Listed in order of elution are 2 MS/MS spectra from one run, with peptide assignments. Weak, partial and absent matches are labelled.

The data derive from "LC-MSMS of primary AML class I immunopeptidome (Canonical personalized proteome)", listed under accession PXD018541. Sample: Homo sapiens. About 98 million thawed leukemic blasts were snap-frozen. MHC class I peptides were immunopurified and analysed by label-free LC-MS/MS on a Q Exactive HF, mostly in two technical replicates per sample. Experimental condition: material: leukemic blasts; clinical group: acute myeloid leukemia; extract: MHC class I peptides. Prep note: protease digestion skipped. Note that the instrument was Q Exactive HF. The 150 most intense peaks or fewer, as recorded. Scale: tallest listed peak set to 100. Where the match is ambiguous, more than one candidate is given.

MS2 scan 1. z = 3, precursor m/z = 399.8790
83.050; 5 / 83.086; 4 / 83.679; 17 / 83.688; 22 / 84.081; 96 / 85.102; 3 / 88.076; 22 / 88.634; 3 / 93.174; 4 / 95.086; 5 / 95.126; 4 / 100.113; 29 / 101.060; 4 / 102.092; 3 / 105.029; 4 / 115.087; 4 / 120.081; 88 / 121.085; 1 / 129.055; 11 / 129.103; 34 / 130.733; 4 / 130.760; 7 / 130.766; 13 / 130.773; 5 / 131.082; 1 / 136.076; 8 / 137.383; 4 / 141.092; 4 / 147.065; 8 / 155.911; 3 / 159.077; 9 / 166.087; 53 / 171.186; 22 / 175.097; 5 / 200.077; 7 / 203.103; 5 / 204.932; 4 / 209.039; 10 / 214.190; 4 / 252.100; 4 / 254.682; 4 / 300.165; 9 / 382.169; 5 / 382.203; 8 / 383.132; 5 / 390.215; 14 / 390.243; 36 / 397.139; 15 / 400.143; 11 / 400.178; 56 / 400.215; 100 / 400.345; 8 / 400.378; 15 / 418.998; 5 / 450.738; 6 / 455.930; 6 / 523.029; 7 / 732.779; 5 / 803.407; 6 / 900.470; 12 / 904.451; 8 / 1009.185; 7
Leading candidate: no reliable match

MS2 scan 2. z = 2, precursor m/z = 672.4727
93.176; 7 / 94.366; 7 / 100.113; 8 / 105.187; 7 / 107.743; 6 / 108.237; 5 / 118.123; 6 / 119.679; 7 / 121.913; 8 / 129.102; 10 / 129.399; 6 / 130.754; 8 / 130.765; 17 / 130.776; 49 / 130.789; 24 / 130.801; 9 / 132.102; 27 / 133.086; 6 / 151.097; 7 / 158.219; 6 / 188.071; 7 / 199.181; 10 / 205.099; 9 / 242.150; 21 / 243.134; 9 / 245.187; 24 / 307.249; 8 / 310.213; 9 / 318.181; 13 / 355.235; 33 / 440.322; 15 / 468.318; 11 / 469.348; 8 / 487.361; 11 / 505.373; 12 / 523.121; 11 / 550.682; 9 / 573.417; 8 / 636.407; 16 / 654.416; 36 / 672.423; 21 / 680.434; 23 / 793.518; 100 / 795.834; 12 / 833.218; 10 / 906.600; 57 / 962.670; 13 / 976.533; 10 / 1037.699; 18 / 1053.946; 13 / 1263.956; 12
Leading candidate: unidentified